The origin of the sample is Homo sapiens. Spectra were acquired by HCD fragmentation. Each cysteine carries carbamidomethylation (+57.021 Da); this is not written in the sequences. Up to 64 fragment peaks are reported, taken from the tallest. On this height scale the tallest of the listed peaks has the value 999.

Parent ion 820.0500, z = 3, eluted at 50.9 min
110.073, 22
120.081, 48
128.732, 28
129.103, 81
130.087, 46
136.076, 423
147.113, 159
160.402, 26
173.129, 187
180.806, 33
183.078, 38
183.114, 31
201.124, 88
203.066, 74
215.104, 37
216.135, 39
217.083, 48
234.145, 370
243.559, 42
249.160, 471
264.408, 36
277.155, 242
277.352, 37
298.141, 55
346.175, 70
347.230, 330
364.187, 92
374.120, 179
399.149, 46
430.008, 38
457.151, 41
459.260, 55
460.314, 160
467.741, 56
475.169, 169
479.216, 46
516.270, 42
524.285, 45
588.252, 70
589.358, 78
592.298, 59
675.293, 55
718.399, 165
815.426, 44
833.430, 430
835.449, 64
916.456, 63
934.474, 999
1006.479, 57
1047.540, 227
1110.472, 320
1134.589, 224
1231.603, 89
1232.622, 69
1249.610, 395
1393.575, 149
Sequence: LYSLDSNSDDVDSLTDEEILSK (firm, 99%)
Molecular formula: C103H164N24O45
Mass error: -0.0 ppm
Explained intensity: 81%
Bond coverage: 14 of 21
Protein: Synaptotagmin-17 (SYT17, Q9BSW7)
Observed mass: 2457.128 Da
Order taken from the database: L1-Y2, L4-D5, S6-V11
Peak annotations:
110.073, 22 "?"
120.081, 48 "?"
128.732, 28 "?"
129.103, 81 "y(1)-H2O"
130.087, 46 "y(1)-NH3"
136.076, 423 "Imm-Y"
147.113, 159 "y(1)"
160.402, 26 "?"
173.129, 187 "int. SL-CO"
180.806, 33 "?"
183.078, 38 "?"
183.114, 31 "int. SL-H2O"
201.124, 88 "int. SL"
203.066, 74 "int. DS"
215.104, 37 "int. DV"
216.135, 39 "y(2)-H2O"
217.083, 48 "int. TD"
234.145, 370 "y(2)"
243.559, 42 "?"
249.160, 471 "a(2)"
264.408, 36 "?"
277.155, 242 "b(2)"
277.352, 37 "?"
298.141, 55 "?"
346.175, 70 "b(3)-H2O"
347.230, 330 "y(3)"
364.187, 92 "b(3)"
374.120, 179 "int. DEE"
399.149, 46 "?"
430.008, 38 "?"
457.151, 41 "?"
459.260, 55 "b(4)-H2O"
460.314, 160 "y(4)"
467.741, 56 "y(8)++"
475.169, 169 "int. TDEE"
479.216, 46 "int. YSLD"
516.270, 42 "?"
524.285, 45 "y(9)++"
588.252, 70 "?"
589.358, 78 "y(5)"
592.298, 59 "b(5)"
675.293, 55 "?"
718.399, 165 "y(6)"
815.426, 44 "?"
833.430, 430 "y(7)"
835.449, 64 "?"
916.456, 63 "y(8)-H2O"
934.474, 999 "y(8)"
1006.479, 57 "?"
1047.540, 227 "?"
1110.472, 320 "?"
1134.589, 224 "y(10)"
1231.603, 89 "y(11)-H2O"
1232.622, 69 "?"
1249.610, 395 "y(11)"
1393.575, 149 "b(13)-H2O"